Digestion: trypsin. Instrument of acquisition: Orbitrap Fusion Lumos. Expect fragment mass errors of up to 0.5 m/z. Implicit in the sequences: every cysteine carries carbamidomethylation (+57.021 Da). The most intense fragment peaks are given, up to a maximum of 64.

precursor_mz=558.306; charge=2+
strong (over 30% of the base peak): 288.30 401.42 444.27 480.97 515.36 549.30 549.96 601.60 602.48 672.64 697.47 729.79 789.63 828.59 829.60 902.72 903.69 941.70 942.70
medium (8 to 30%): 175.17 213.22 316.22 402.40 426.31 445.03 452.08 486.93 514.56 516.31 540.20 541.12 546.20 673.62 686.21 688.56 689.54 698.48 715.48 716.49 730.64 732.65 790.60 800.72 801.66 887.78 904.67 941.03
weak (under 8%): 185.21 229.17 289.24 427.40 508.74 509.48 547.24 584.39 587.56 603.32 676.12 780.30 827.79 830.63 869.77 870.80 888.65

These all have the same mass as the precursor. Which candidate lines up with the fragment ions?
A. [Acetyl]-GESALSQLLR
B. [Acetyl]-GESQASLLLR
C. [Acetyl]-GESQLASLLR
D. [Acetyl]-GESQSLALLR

Answer: B
Count the b and y ions that match: 14 for A, 17 for B, 13 for C and 13 for D.

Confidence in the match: firm, 99%
Labelled peaks:
mz,ion
175.17,y1
229.17,b2
288.30,a3 or y2
316.22,b3
401.42,y3
402.40,y3 M+1
426.31,b4-H2O
444.27,b4
514.56,y4
515.36,b5
516.31,b5 M+1
549.30,prec-H2O++
584.39,b6-H2O
601.60,y5
672.64,y6
673.62,y6 M+1
697.47,b7-H2O
715.48,b7
716.49,b7 M+1
800.72,y7
801.66,y7 M+1
828.59,b8
829.60,b8 M+1
869.77,y8-H2O
887.78,y8
888.65,y8 M+1
941.70,b9
942.70,b9 M+1